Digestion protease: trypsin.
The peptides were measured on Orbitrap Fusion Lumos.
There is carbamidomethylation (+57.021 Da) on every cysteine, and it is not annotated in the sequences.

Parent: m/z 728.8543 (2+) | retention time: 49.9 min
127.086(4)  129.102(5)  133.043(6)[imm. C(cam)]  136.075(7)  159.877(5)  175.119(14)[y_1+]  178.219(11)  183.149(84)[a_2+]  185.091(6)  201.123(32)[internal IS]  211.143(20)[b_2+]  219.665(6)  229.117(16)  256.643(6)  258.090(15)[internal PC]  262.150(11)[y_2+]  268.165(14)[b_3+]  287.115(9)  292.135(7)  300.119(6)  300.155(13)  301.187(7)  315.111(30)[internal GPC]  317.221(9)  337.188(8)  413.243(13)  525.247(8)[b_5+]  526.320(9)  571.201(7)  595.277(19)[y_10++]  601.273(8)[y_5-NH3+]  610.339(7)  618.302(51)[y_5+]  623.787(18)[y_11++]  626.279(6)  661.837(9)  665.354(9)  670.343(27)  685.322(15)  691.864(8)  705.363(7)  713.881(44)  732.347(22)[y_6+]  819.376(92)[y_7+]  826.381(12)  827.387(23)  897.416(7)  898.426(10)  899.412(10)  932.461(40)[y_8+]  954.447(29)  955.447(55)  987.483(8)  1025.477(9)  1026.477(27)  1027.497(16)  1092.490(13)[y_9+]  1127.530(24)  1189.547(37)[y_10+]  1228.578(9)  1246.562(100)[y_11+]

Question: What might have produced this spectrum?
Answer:
1. PIGPCISNPCVSR (0.99)